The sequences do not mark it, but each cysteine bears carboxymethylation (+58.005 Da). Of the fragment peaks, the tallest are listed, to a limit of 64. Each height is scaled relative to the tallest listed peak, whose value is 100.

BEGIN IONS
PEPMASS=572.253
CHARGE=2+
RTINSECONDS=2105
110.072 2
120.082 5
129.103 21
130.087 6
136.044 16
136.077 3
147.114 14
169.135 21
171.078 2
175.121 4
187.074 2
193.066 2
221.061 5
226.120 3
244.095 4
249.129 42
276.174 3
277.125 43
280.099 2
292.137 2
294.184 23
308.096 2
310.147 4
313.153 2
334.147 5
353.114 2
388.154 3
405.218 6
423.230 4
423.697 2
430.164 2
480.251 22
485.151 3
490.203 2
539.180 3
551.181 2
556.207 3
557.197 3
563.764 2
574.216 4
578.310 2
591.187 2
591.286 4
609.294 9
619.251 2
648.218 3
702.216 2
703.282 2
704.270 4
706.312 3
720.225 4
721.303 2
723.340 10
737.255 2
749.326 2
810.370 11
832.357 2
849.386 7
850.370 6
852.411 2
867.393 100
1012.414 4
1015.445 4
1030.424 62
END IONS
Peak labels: 147.11 is y1; 294.18 is y2; 423.23 is y3; 480.25 is y4; 609.29 is y5; 723.34 is y6; 810.37 is y7; 867.39 is y8; 1030.42 is y9; 277.13 is b2; 334.15 is b3; 129.10 is y1-H2O; 130.09 is y1-NH3; 276.17 is y2-H2O; 405.22 is y3-H2O; 591.29 is y5-H2O; 706.31 is y6-NH3; 849.39 is y8-H2O; 850.37 is y8-NH3; 1012.41 is y9-H2O; 703.28 is b7-H2O; 249.13 is a2; 187.07 is EG internal; 193.07 is M[+31.9898]G-CO internal; 221.06 is M[+31.9898]G internal; 244.10 is NE internal; 308.10 is M[+31.9898]GS internal; 388.15 is GSNE internal; 430.16 is NEGE internal; 120.08 is imm F
Best candidate: LM[+31.9898]GSNEGEFK - fairly confident, 90%
Elemental formula: C47H74N12O19S; Matched intensity: 78%; Bonds covered: 9 of 9; Protein match: Collagen type III alpha 1 chain (COL3A1, A0A8D2BLC3); Organism: Sus scrofa; Order not fixed by the main ion series: none

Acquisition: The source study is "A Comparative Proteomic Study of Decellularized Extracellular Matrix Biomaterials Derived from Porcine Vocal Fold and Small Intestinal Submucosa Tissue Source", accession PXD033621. The sample was sourced from Sus scrofa. Sample conditions: material: small intestinal submucosa; treatment: decellularized (commercial). The proteins underwent trypsin digestion. The instrument used was Orbitrap Fusion.